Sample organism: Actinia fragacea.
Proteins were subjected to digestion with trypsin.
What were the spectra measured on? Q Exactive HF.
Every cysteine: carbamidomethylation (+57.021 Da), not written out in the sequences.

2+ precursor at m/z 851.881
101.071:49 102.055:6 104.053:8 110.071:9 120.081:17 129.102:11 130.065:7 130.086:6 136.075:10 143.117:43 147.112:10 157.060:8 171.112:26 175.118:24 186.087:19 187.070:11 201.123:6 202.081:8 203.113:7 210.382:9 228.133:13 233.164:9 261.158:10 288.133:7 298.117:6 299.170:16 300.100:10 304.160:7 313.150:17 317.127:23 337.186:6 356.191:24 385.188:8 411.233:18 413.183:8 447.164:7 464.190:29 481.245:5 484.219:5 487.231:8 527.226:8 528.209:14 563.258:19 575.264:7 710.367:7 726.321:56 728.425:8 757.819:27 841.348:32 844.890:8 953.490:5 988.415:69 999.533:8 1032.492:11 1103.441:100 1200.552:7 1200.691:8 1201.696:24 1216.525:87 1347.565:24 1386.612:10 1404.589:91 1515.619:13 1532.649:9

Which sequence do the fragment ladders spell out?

The precursor appears at m/z 851.881 with charge 2+; its neutral mass is 1701.747 Da.

y series | from C-terminus | start H2O + H+ (19.018):
y1 175.118: +156.100 = R
y2 304.160: +129.042 = E
y3 464.190: +160.030 = C(+57.02)
y4 563.258: +99.068 = V
y5 726.321: +163.063 = Y
y6 841.348: +115.027 = D
y7 988.415: +147.067 = F
y8 1103.441: +115.026 = D
y9 1216.525: +113.084 = L/I
y10 1347.565: +131.040 = M
y11 1404.589: +57.024 = G
y12 1532.649: +128.060 = Q
What remains between the final y ion and the whole peptide (MH+)? 170.11 = a gap that fits A + V, or G + L/I (order open)

b ions, from the N-terminus, starting at a proton (1.007):
b2 171.112: +170.105 = a gap that fits A + V, or G + L/I (order open)
b3 299.170: +128.058 = Q
b4 356.191: +57.021 = G
b5 487.231: +131.040 = M

Together the steps give [170.105]QGMLDFDYVCER, with each open stretch written as its mass. L stands for leucine or isoleucine, which have the same mass.

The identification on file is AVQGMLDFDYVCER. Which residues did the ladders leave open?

170.105 Da is AV, whose residues add up to 170.106.
The peptide's calculated mass is 1701.749 Da.

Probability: 99%
Assignments: 101.07 -> immonium Q | 102.06 -> immonium E | 104.05 -> immonium M | 120.08 -> immonium F | 136.08 -> immonium Y | 143.12 -> a2 | 171.11 -> b2 | 175.12 -> y1 | 186.09 -> int QG | 228.13 -> int VQ | 299.17 -> b3 | 304.16 -> y2 | 317.13 -> int QGM | 356.19 -> b4 | 447.16 -> y3-NH3 | 464.19 -> y3 | 487.23 -> b5 | 563.26 -> y4 | 726.32 -> y5 | 757.82 -> y12-H2O++ | 841.35 -> y6 | 988.42 -> y7 | 1103.44 -> y8 | 1216.53 -> y9 | 1347.57 -> y10 | 1404.59 -> y11 | 1515.62 -> y12-NH3 | 1532.65 -> y12